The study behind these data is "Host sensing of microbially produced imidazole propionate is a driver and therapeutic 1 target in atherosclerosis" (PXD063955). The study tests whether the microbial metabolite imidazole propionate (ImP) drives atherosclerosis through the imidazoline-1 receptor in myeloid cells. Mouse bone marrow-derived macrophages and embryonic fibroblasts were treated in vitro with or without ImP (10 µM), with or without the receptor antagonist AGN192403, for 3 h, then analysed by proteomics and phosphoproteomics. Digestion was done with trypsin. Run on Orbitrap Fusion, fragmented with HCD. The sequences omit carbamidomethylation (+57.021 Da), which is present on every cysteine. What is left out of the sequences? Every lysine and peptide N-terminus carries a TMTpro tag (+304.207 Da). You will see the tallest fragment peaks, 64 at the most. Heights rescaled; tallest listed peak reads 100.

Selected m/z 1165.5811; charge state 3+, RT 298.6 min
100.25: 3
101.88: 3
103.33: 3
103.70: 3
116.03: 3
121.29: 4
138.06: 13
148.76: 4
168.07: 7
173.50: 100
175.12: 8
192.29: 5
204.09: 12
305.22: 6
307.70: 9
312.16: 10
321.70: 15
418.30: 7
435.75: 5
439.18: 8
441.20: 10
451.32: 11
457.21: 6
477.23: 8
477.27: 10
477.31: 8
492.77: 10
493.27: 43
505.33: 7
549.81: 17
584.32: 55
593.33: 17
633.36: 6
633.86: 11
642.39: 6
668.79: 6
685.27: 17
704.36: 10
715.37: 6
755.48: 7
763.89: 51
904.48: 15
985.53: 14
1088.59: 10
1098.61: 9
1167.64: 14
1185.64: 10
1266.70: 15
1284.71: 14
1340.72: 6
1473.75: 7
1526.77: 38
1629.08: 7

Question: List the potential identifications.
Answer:
#1 ISHLDDLSVPVDEEDPPEDALTVLTAEDR: high

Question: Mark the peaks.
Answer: 175.12 = y1; 704.36 = y6; 904.48 = y8; 1088.59 = y10; 715.37 = y13^2; 1526.77 = y14; 763.89 = y14^2; 418.30 = b1; 505.33 = b2; 642.39 = b3; 321.70 = b3^2; 755.48 = b4; 435.75 = b5^2; 985.53 = b6; 493.27 = b6^2; 1098.61 = b7; 549.81 = b7^2; 1185.64 = b8; 593.33 = b8^2; 1284.71 = b9; 1167.64 = b8-18; 584.32 = b8-18^2; 1266.70 = b9-18; 633.86 = b9-18^2; 312.16 = PVD internal; 439.18 = EDPP internal; 441.20 = PVDE internal; 685.27 = PVDEED internal; 305.22 = cleaved tag

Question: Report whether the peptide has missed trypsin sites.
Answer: None were missed.

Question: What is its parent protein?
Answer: Pseudouridylate synthase 7 homolog (Pus7, Q91VU7), residues 147 to 175.

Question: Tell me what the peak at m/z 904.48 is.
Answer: What appears at m/z 904.48 is y8, namely the last 8 residues (TVLTAEDR), charge 1+.

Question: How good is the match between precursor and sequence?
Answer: The deviation from the calculated m/z of 1165.5830 is -1.7 ppm.